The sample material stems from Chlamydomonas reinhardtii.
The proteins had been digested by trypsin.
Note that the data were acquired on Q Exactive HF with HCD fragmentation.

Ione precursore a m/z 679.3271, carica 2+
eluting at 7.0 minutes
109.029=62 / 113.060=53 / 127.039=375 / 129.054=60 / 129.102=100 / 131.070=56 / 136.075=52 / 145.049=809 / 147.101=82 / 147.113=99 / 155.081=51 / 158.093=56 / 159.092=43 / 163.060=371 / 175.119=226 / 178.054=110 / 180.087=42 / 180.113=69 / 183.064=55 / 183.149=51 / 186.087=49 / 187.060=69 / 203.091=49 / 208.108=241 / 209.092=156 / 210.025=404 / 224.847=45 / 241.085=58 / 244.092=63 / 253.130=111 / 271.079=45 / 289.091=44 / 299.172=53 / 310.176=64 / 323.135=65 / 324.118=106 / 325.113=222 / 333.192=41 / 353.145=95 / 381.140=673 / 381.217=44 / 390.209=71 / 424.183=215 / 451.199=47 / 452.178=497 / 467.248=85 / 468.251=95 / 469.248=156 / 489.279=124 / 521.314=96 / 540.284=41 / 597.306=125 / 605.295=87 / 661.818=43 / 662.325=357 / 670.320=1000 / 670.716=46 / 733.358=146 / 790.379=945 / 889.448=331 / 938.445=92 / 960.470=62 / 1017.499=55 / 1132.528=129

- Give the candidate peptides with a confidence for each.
  1) QPDGAVGAGGGTGASR: high

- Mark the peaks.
  y1 at 175.119 | y3 at 333.192 | y4 at 390.209 | y7 at 605.295 | y8 at 662.325 | y9 at 733.358 | y10 at 790.379 | y11 at 889.448 | y12 at 960.470 | y13 at 1017.499 | y14 at 1132.528 | y1-NH3 at 158.093 | b2-H2O at 208.108 | b2-NH3 at 209.092 | b3-H2O at 323.135 | b3-NH3 at 324.118 | b4-NH3 at 381.140 | b5-H2O at 451.199 | b5-NH3 at 452.178 | parent-H2O^2 at 670.320 | internal GAG at 186.087 | internal DGA at 244.092 | internal AVGA at 299.172